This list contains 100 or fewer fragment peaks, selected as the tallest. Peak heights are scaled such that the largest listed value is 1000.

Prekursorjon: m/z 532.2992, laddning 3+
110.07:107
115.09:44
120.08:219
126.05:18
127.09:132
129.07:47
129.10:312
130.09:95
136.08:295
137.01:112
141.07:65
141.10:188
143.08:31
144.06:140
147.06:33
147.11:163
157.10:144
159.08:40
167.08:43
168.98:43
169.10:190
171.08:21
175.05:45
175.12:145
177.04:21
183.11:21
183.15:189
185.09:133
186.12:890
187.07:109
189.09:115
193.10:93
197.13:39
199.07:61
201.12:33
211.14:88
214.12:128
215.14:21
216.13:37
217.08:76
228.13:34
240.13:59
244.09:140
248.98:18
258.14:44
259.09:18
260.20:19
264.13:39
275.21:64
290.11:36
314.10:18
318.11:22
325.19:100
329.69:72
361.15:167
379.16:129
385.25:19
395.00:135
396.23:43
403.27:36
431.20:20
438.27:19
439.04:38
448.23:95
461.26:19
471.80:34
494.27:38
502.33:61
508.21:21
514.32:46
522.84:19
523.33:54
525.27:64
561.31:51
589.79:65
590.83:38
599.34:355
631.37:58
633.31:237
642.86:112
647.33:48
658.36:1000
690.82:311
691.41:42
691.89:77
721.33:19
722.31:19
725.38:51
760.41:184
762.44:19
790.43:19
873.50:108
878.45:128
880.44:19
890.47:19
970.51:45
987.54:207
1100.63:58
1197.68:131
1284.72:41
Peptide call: NVPSPLNLEEVQKK (firm)
Modified residues: none
Chemical formula: C70H119N19O23
Bond coverage: 12 of 13
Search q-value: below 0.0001
Residues whose order the peaks leave open: N1-V2
Fragment ions:
| m/z | ion |
|---|---|
| 129.10 | y1-18 |
| 130.09 | y1-17 |
| 147.11 | y1 |
| 186.12 | a2 |
| 214.12 | b2 |
| 275.21 | y2 |
| 325.19 | internal-PLN |
| 385.25 | y3-18 |
| 403.27 | y3 |
| 438.27 | internal-PLNL |
| 461.26 | y12(3+) |
| 494.27 | y8(2+) |
| 502.33 | y4 |
| 590.83 | y10-17(2+) |
| 599.34 | y10(2+) |
| 631.37 | y5 |
| 642.86 | y11(2+) |
| 760.41 | y6 |
| 873.50 | y7 |
| 970.51 | y8-17 |
| 987.54 | y8 |
| 1100.63 | y9 |
| 1197.68 | y10 |
| 1284.72 | y11 |
Further peaks fit a co-eluting peptide: ADGYPIWSR [z=2] - y1 175.12, b2 187.07, b3 244.09, y3 448.23, y4 561.31, y5 658.36, y7 878.45

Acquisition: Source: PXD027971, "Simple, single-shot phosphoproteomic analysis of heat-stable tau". Species in the dataset: Macaca mulatta and Rattus norvegicus. The sample: material: dorsolateral prefrontal cortex; time: 15.5 years of age; age group: young; extract: heat-stable fraction, total lysate (unenriched). Peptides were generated by digestion with trypsin. Acquisition instrument: Q Exactive.